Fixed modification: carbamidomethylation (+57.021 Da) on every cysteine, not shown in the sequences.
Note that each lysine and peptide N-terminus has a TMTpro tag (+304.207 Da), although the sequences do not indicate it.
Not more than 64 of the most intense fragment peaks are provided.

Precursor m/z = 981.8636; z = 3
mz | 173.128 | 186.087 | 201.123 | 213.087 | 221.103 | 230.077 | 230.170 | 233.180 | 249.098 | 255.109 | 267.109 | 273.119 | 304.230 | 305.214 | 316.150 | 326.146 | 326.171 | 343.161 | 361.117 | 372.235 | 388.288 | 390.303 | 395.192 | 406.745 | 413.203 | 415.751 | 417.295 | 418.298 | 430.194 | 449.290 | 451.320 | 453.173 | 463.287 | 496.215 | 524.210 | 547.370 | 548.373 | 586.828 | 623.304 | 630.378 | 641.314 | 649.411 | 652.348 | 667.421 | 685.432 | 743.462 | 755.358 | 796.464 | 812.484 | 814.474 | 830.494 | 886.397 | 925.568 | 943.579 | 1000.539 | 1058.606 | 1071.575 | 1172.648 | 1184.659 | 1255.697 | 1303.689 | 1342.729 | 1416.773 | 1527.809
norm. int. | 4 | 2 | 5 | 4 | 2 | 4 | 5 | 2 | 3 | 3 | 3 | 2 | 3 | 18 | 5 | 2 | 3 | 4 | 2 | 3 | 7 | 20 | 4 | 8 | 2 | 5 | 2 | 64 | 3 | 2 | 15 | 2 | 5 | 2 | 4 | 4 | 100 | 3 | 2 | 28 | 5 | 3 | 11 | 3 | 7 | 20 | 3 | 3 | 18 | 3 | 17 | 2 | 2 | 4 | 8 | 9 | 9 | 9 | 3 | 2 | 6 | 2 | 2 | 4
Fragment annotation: 173.128 [internal LS-CO], 186.087 [internal GQ], 201.123 [internal LS], 213.087 [internal PD], 230.077 [internal DN], 249.098 [internal EH-H2O], 255.109 [internal GQS-H2O], 267.109 [internal EH], 273.119 [internal GQS], 305.214 [cleaved tag], 316.150 [internal DLS], 326.171 [internal PDL], 343.161 [internal LDN], 361.117 [internal DNM], 390.303 [a1], 413.203 [internal PDLS], 418.298 [b1], 430.194 [internal SLDN], 451.320 [y1], 453.173 [internal GEEH], 548.373 [y2], 630.378 [b3], 641.314 [internal PDLSLD], 667.421 [y3-H2O], 685.432 [y3], 743.462 [b4], 796.464 [y4-H2O], 812.484 [b5-H2O], 814.474 [y4], 830.494 [b5], 925.568 [b6-H2O], 943.579 [b6], 1000.539 [y6], 1058.606 [b7], 1071.575 [y7], 1172.648 [b8], 1184.659 [y8], 1255.697 [y9], 1303.689 [b9], 1342.729 [y10], 1416.773 [b10], 1527.809 [y12]
Peptide: LPDLSLDNMIGQSAIAGEEHPK, 99%
Modifications: only the fixed ones
Chemical formula: C116[13C]14H213N29[15N]4O41S
Error: +0.7 ppm
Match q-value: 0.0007
Protein's organism: Rattus norvegicus
Neutral mass: 2942.569 Da

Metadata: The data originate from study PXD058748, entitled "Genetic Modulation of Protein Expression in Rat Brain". Sample species: Rattus norvegicus. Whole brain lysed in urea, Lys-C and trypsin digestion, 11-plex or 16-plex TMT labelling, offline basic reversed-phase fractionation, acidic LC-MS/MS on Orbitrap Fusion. Sample conditions: material: whole brain. The proteins had been digested by trypsin. Fragmentation: HCD; instrument: Orbitrap Fusion.